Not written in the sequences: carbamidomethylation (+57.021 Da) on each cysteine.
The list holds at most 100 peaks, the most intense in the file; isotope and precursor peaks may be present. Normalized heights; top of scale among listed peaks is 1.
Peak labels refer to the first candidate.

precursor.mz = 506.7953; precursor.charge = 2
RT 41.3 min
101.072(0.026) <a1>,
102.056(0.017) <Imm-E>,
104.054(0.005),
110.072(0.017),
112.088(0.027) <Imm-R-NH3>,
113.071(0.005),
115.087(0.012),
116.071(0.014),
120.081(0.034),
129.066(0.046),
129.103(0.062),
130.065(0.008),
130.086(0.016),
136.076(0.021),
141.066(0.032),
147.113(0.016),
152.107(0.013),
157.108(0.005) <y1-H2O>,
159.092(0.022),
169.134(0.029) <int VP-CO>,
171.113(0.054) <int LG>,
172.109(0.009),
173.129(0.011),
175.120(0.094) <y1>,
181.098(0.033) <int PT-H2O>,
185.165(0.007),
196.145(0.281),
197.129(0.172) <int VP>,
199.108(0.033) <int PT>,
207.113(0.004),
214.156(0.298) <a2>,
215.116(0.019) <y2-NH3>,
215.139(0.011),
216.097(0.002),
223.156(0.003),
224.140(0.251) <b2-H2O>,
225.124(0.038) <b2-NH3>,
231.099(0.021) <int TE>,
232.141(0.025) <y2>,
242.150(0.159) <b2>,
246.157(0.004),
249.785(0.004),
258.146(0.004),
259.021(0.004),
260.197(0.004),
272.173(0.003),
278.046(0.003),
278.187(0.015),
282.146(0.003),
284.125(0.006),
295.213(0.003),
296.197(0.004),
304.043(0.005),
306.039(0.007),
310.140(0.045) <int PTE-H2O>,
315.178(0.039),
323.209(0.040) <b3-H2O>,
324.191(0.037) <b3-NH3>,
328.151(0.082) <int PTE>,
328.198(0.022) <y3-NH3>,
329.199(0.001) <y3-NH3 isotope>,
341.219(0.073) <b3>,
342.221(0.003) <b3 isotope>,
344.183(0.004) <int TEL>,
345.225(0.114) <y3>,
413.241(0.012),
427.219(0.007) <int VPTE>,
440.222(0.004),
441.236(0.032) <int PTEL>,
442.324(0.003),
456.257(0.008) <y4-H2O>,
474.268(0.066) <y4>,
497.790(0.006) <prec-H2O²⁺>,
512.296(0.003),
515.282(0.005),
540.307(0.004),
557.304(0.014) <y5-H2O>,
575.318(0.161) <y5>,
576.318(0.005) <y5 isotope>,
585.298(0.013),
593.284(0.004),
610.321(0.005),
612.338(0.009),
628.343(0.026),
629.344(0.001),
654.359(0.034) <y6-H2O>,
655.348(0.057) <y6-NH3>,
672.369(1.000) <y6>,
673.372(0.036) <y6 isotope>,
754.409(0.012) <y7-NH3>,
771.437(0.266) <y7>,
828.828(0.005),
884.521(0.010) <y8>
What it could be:
#1 QLVPTELGR | almost certain, 99%
Modified residues: none
Intensity explained: 80%
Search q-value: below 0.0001
Protein: DNA topoisomerase 1 (topA, A0AAE6ISX4)
Precursor neutral mass: 1011.576 Da
Residues the ladder does not order: none

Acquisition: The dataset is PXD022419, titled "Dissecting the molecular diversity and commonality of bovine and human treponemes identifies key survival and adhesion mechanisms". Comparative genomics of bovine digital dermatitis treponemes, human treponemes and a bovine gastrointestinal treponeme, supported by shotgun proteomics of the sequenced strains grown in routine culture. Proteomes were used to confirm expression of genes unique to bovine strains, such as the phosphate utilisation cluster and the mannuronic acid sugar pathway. Conditions of this sample: material: cell pellet. The protein sample was treated with trypsin for digestion. MS/MS acquired on Q Exactive.